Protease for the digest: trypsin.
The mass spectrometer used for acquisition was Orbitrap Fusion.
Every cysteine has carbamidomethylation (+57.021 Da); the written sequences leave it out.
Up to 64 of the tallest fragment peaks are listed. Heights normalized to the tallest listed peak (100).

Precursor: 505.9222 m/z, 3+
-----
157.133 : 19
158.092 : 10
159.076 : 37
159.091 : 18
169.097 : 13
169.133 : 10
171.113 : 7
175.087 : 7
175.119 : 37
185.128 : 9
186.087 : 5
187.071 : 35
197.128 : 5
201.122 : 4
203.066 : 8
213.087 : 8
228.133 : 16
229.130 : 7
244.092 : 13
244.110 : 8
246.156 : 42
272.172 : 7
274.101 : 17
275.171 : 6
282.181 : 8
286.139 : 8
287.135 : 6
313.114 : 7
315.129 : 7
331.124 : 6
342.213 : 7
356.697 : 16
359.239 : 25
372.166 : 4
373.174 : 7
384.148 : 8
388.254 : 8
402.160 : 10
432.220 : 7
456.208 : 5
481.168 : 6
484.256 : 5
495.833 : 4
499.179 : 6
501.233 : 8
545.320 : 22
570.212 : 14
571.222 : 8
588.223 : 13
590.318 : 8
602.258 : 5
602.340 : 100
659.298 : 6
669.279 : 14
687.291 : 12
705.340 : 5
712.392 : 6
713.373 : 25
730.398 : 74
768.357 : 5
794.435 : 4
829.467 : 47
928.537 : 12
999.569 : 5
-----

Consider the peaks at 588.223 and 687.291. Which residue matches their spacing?
The observed gap, 99.068, agrees with the residue mass of valine (V), 99.068.

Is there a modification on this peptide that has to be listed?
No modification to report.

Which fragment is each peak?
175.119 (y1), 246.156 (y2), 359.239 (y3), 545.320 (y4), 602.340 (y5), 730.398 (y6), 829.467 (y7), 928.537 (y8), 999.569 (y9), 187.071 (b2), 244.092 (b3), 315.129 (b4), 402.160 (b5), 588.223 (b7), 687.291 (b8), 158.092 (y1-NH3), 229.130 (y2-NH3), 342.213 (y3-NH3), 713.373 (y6-NH3), 384.148 (b5-H2O), 499.179 (b6-H2O), 570.212 (b7-H2O), 669.279 (b8-H2O), 768.357 (b9-H2O), 159.076 (a2), 287.135 (a4), 659.298 (a8), 157.133 (int(LA-CO)), 171.113 (int(AV)), 185.128 (int(LA)), 186.087 (int(QG)), 203.066 (int(SD)), 228.133 (int(VQ)), 244.110 (int(GW)), 274.101 (int(ASD)), 286.139 (int(DAV)), 331.124 (int(GASD)), 372.166 (int(QGW)), 373.174 (int(SDAV)), 159.091 (immonium W)

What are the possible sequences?
GEGASDAVVQGWLAR (confident, 99%)